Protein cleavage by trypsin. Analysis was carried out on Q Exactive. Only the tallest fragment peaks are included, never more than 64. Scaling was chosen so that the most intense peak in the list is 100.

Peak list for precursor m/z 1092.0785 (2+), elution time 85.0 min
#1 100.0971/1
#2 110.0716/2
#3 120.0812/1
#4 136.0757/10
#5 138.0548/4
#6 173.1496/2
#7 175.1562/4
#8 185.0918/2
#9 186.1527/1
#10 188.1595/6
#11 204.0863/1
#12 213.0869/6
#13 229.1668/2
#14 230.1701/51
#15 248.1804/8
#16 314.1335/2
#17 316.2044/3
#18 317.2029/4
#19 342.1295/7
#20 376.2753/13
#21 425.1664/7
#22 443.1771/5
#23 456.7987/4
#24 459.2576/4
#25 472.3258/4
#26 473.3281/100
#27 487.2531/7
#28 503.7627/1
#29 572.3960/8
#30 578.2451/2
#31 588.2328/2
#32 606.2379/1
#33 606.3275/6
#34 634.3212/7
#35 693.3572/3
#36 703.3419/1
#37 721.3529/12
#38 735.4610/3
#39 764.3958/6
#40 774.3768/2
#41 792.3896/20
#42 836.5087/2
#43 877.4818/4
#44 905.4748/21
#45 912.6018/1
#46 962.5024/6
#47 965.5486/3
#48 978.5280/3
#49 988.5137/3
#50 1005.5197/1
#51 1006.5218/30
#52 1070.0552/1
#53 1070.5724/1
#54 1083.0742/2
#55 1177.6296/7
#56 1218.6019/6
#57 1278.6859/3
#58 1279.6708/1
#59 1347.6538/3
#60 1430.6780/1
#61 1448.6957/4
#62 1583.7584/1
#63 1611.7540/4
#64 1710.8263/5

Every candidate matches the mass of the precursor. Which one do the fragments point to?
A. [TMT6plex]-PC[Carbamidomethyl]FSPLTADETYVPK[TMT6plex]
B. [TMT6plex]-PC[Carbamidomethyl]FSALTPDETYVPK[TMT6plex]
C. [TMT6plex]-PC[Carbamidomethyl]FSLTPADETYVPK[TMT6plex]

B - [TMT6plex]-PC[Carbamidomethyl]FSALTPDETYVPK[TMT6plex]. How many b and y ions match? 14 for A, 19 for B and 14 for C.

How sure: very high, 99%
Identified fragments:
| m/z | ion |
|---|---|
| 473.3281 | y2 |
| 230.1701 | cleaved tag |
| 1006.5218 | b7 |
| 905.4748 | b6 |
| 792.3896 | b5 |
| 376.2753 | y1 |
| 721.3529 | b4 |
| 136.0757 | imm. Y |
| 572.3960 | y3 |
| 342.1295 | int(PDE) |
| 487.2531 | b2 |
| 634.3212 | b3 |
| 1177.6296 | y8 |
| 606.3275 | a3 |
| 213.0869 | int(PD) |
| 764.3958 | a5 |
| 1218.6019 | b9 |
| 443.1771 | int(TPDE) |
| 1710.8263 | b13 |
| 1611.7540 | b12 |
| 459.2576 | a2 |
| 877.4818 | a6 |
| 1448.6957 | b11 |
| 978.5280 | a7 |
| 965.5486 | y6 |
| 693.3572 | a4 |
| 1347.6538 | b10 |
| 735.4610 | y4 |
| 988.5137 | b7-H2O |
| 1278.6859 | y9 |
| 774.3768 | b5-H2O |
| 185.0918 | int(PD-CO) |
| 836.5087 | y5 |
| 1083.0742 | p-H2O++ |
| 314.1335 | int(TPD) |
| 1430.6780 | b11-H2O |
| 606.2379 | int(PDETY) |
| 120.0812 | imm. F |
| 1583.7584 | a12 |
| 703.3419 | b4-H2O |